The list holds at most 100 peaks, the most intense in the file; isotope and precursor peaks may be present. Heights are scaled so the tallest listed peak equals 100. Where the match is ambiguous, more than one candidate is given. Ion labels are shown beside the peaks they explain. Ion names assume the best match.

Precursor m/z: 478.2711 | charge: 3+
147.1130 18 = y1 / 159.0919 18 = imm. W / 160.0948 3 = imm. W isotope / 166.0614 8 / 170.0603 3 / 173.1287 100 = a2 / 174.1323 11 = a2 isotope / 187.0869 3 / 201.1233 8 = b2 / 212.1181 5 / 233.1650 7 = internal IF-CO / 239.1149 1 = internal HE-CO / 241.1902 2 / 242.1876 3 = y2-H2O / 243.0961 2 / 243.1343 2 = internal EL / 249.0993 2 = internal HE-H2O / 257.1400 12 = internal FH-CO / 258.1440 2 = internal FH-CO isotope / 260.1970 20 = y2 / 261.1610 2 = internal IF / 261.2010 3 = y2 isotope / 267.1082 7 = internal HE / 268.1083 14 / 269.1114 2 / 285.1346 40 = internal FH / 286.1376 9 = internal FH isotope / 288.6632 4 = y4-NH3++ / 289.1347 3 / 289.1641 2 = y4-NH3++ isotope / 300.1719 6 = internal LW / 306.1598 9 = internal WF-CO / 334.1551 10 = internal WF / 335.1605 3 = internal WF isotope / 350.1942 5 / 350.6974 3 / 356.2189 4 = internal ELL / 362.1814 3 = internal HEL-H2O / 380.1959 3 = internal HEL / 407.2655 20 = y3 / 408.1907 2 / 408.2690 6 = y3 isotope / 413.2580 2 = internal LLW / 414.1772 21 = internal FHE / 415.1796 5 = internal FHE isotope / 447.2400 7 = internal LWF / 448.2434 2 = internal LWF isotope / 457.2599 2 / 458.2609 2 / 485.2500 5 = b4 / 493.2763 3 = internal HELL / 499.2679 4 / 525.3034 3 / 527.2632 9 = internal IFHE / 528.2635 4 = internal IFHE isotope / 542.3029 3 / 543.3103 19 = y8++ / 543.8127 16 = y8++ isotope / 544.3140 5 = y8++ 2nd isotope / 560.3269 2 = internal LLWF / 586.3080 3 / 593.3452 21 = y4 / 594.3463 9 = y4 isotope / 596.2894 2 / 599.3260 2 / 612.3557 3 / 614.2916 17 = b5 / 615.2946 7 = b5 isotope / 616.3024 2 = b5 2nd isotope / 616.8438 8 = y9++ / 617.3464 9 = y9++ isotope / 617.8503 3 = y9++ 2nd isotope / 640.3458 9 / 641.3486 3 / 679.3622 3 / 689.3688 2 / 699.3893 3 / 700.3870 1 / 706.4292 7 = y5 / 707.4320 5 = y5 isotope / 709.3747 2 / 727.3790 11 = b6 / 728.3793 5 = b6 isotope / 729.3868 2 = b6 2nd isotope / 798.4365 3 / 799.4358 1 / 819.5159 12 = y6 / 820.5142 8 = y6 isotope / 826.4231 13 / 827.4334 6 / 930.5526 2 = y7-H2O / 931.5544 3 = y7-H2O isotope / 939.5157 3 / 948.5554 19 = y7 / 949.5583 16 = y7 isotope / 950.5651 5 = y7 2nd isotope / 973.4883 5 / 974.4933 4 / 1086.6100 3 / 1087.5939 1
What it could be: {"SIFHELLWFLK": "99%"}
Modifications: none | Monoisotopic mass: 1431.7915 Da | Mass error: +0.0 ppm | Share of listed intensity explained: 82% | Cleavages seen: 9 of 10 | Source protein: Thymidylate synthase (thyA, Q6MID2) | Measured neutral mass: 1431.791 Da

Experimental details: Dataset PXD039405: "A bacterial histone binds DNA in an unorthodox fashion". Proteolysis was carried out with trypsin. These are HCD spectra.